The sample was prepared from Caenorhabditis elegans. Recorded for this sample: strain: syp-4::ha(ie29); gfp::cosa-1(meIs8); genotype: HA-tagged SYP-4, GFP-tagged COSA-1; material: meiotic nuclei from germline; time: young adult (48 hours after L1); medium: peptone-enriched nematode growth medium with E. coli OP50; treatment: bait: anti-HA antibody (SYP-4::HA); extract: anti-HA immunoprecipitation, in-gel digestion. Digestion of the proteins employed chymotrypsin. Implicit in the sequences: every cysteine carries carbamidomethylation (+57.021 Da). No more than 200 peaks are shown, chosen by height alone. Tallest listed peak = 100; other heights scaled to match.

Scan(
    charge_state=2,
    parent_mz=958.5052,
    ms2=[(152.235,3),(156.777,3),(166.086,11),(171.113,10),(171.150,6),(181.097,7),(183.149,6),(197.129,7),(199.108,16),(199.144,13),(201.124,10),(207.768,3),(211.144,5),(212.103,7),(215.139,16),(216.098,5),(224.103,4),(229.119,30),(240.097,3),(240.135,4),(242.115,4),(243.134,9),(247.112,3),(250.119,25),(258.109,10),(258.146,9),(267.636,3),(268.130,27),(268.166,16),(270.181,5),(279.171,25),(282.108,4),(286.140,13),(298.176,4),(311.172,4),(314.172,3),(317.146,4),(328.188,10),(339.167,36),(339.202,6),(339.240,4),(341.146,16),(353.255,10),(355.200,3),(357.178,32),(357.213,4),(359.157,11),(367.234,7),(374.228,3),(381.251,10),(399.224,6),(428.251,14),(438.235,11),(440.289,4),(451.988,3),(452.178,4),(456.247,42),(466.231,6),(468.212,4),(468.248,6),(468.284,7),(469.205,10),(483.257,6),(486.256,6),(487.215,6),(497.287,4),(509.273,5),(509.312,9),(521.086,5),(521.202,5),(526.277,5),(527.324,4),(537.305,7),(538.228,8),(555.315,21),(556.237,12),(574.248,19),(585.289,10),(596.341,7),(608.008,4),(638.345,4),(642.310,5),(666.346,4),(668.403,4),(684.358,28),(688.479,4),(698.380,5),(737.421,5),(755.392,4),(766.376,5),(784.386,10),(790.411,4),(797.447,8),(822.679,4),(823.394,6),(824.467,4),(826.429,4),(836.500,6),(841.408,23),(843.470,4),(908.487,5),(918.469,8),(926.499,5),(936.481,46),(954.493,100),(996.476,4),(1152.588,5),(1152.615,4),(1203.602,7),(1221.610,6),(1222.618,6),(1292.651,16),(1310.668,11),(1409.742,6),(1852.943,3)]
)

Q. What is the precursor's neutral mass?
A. It is 1914.996 Da, since (m/z − 1.00728) × 2 gives that value.

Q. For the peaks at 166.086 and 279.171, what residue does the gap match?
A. The peaks are 113.085 apart, matching leucine or isoleucine (L/I) with residue mass 113.084.

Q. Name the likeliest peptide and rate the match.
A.
* QETQSPIGLPTSAVVEIF, 95%

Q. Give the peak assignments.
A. {"166.086": "y1", "279.171": "y2", "258.109": "b2", "359.157": "b3", "487.215": "b4", "574.248": "b5", "784.386": "b7", "841.408": "b8", "954.493": "b9", "1152.588": "b11", "1310.668": "b13", "1409.742": "b14", "240.097": "b2-H2O", "341.146": "b3-H2O", "469.205": "b4-H2O", "556.237": "b5-H2O", "766.376": "b7-H2O", "823.394": "b8-H2O", "936.481": "b9-H2O", "1221.610": "b12-H2O", "1292.651": "b13-H2O", "926.499": "a9", "240.135": "int(SAV-H2O)", "258.146": "int(SAV)", "268.130": "int(PTS-H2O)", "268.166": "int(PIG)", "270.181": "int(AVV)", "286.140": "int(PTS)", "298.176": "int(SPI)", "317.146": "int(TQS)", "328.188": "int(VVE)", "355.200": "int(SPIG)", "357.178": "int(PTSA)", "357.213": "int(SAVV)", "381.251": "int(PIGL)", "399.224": "int(LPTS)", "456.247": "int(PTSAV)", "555.315": "int(PTSAVV)", "1222.618": "b12-H2O M+1"}

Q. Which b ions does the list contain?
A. b2, b3, b4, b5, b7, b8, b9, b11, b13 and b14.

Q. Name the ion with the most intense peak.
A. m/z 954.493 = b9; the first 9 residues (QETQSPIGL), charge 1+.